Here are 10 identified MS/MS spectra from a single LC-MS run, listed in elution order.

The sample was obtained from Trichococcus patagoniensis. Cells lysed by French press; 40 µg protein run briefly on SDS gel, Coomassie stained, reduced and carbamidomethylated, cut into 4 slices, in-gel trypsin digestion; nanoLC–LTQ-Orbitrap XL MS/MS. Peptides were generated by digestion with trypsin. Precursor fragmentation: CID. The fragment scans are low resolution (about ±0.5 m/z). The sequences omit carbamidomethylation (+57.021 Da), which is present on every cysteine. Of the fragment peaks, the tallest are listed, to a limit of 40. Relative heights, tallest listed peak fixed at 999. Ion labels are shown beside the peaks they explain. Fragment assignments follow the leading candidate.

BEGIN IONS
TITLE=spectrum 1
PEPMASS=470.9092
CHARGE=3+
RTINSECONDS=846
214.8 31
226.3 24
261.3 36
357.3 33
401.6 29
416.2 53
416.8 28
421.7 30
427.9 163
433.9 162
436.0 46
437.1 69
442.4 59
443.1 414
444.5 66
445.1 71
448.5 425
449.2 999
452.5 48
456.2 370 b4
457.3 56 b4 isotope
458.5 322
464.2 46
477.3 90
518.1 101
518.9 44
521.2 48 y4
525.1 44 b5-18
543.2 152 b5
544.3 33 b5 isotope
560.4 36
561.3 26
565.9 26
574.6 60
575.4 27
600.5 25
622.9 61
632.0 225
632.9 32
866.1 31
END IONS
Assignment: SRLVSMTDM[Oxidation]LNK
Probability correct: 0.85

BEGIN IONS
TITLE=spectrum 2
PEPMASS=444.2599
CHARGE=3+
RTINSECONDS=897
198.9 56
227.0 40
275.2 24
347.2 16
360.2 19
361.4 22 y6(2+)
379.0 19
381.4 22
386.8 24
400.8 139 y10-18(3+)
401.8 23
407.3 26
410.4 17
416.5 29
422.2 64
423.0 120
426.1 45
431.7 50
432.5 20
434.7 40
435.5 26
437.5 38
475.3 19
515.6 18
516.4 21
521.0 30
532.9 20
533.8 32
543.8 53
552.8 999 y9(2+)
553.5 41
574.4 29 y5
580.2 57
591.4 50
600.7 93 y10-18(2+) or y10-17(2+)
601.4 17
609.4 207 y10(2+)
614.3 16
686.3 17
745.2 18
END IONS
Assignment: LINRIM[Oxidation]VDGKR
Probability correct: 0.99

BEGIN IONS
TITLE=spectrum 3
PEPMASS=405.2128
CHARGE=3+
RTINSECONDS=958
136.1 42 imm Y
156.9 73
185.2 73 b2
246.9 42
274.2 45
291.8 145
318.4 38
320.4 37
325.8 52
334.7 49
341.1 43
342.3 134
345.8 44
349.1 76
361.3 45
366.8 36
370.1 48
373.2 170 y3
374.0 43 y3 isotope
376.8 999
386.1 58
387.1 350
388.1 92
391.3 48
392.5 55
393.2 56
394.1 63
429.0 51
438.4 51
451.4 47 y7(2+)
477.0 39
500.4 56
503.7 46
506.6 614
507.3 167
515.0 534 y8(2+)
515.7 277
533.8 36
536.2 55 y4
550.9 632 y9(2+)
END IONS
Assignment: LAQHDLYPEK
Probability correct: 0.98

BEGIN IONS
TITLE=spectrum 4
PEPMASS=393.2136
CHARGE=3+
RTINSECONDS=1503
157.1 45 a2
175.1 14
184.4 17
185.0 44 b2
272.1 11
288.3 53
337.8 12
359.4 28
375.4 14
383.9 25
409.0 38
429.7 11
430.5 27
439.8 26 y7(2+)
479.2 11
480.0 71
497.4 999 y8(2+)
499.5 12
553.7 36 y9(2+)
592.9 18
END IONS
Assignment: AIDEFDRLAK
Probability correct: 0.90

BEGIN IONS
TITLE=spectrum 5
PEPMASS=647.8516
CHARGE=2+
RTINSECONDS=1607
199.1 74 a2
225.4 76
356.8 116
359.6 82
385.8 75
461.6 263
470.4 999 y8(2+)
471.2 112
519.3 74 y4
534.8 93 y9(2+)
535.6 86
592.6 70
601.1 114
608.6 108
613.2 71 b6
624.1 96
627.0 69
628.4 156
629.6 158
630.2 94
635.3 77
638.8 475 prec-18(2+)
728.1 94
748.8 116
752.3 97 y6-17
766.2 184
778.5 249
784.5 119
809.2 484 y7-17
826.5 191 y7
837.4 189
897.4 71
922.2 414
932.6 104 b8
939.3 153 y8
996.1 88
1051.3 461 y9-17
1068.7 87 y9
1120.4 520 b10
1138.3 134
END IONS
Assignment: LIEIGSYRGMR
Probability correct: 0.99

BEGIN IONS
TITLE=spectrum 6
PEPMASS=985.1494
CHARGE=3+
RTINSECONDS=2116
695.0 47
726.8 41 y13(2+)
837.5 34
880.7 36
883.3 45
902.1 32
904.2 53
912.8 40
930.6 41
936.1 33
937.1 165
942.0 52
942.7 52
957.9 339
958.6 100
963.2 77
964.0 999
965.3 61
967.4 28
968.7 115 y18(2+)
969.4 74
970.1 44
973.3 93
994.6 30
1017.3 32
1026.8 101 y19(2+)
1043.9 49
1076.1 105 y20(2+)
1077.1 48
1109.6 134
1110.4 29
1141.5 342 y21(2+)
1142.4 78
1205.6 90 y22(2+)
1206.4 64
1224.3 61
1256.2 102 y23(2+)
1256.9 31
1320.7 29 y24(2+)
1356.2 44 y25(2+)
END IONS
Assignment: EIAETKMVDLNAADVEAAM[Oxidation]RM[Oxidation]VEGTAR
Probability correct: 0.90

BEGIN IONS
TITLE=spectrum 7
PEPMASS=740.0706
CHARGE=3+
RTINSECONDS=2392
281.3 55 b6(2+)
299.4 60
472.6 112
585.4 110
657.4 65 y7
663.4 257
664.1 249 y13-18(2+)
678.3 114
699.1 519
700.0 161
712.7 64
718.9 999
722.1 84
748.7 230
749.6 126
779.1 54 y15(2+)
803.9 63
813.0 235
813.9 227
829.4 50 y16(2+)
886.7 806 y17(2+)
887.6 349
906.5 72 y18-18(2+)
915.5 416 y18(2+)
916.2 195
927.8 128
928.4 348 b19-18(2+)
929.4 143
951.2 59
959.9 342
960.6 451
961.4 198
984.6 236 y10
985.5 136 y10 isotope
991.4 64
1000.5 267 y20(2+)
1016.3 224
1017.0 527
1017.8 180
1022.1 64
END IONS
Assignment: FAGIGDTIVCTVKQATPGGVVK
Probability correct: 0.90

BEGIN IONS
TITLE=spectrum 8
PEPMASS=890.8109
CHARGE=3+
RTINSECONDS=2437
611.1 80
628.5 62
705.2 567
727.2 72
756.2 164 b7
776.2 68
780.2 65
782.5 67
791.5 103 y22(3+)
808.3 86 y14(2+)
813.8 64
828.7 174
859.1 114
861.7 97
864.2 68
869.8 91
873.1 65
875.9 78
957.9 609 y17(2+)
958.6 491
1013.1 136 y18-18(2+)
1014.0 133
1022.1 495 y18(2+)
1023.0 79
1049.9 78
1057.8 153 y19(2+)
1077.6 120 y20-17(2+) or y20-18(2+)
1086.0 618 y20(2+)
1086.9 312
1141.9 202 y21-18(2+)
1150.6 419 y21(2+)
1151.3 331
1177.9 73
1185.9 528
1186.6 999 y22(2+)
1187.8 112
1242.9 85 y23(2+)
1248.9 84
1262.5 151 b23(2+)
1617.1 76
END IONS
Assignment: WLAEGAQPSDTVRNLLSQQGIMKK
Probability correct: 0.90

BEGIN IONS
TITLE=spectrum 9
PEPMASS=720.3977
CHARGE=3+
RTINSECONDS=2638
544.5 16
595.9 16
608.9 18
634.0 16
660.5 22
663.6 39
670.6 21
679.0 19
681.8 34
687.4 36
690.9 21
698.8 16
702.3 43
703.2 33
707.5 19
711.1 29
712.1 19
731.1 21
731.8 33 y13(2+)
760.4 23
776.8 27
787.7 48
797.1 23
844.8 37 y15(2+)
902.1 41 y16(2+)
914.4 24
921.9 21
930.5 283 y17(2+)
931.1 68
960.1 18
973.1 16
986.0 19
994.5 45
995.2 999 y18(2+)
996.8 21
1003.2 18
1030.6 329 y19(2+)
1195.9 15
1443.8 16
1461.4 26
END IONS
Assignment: VAEGDLIVVETLNFDAPKTK
Probability correct: 0.90

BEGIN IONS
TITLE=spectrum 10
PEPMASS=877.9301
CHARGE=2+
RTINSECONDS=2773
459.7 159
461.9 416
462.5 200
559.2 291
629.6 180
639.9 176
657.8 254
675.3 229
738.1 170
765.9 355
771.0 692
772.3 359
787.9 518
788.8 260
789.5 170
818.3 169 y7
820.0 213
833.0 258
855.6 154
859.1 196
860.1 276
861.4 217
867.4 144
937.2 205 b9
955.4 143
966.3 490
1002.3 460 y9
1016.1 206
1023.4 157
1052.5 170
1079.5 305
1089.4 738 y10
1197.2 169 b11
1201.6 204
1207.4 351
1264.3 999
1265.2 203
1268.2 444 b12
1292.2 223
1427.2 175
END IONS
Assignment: GYDCAVSAIEMANLLK
Probability correct: 0.90